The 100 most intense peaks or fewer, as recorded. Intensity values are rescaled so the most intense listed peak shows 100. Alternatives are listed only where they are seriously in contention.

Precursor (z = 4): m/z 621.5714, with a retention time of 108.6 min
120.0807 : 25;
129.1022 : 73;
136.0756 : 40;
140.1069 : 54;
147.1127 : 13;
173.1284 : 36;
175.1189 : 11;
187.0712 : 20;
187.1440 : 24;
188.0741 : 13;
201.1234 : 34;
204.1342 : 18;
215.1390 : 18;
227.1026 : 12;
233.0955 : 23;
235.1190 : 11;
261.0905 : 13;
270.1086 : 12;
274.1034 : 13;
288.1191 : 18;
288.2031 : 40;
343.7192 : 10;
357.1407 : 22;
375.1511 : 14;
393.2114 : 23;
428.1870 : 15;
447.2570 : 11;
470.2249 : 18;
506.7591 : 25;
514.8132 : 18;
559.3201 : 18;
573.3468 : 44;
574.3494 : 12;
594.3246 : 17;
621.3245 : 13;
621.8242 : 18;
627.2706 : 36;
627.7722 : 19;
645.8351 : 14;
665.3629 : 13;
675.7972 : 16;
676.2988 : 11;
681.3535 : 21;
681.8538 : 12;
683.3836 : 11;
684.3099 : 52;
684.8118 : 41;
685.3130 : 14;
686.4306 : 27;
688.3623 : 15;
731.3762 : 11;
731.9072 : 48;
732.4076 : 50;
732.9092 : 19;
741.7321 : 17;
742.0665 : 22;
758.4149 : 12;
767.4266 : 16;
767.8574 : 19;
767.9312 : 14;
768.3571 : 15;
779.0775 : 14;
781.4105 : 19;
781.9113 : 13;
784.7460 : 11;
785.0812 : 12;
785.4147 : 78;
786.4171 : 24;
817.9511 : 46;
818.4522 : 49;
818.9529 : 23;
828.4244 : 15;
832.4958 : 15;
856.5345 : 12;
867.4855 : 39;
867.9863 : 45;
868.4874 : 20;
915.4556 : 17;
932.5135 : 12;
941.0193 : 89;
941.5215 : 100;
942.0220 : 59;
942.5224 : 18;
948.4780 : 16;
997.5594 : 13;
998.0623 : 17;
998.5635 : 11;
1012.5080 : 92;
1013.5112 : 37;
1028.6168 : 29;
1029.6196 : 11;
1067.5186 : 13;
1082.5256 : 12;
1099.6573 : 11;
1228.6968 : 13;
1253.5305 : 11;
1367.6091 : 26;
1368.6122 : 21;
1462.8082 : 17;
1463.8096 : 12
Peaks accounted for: 147.1127 = y_1 +K; 204.1342 = y_2 +G; 447.2570 = y_5 +GSV; 594.3246 = y_6 +F; 665.3629 = y_7 +A; 828.4244 = y_8 +Y; 915.4556 = y_9 +S; 1012.5080 = y_10 +P; 506.7591 = y_10++; 758.4149 = y_14++; 741.7321 = y_20+++; 784.7460 = y_21+++ +E; 261.0905 = b_2 +ME; 428.1870 = b_7++; 1067.5186 = b_9 +IV; 129.1022 = y_1-H2O; 1082.5256 = b_19-NH3++; 233.0955 = a_2; 120.0807 = immonium F; 136.0756 = immonium Y; 742.0665 = y_20+++ isotope; 785.0812 = y_21+++ isotope; 1013.5112 = y_10 isotope
Leading candidate: MEK[Propionyl]GEHSIVYLKPSYAFGSVGK
How sure: probable, 85%
Modifications: propionylation on K3 | Calculated monoisotopic mass: 2482.2566 Da | Mass error: -0.1 ppm | Explained intensity: 22% | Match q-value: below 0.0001 | From protein: Peptidyl-prolyl cis-trans isomerase FKBP4 (FKBP4, Q02790) | Protein's organism: Homo sapiens | Observed mass: 2482.256 Da

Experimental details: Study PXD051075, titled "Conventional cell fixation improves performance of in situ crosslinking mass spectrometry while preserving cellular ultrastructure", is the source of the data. Species in the dataset: Escherichia coli and Homo sapiens. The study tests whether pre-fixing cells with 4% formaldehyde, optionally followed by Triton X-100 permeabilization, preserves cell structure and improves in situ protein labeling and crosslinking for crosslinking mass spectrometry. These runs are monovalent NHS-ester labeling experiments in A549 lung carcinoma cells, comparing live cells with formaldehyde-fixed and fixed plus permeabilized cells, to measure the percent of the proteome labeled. Sample conditions: strain: A549; material: cells; treatment: no fixation; dose: 1 mM labeling reagent; time: 30 min labeling; medium: Ham's F-12K with 10% FBS. The protein sample was treated with trypsin for digestion. For these measurements the instrument was Orbitrap Eclipse and fragmentation was done by HCD.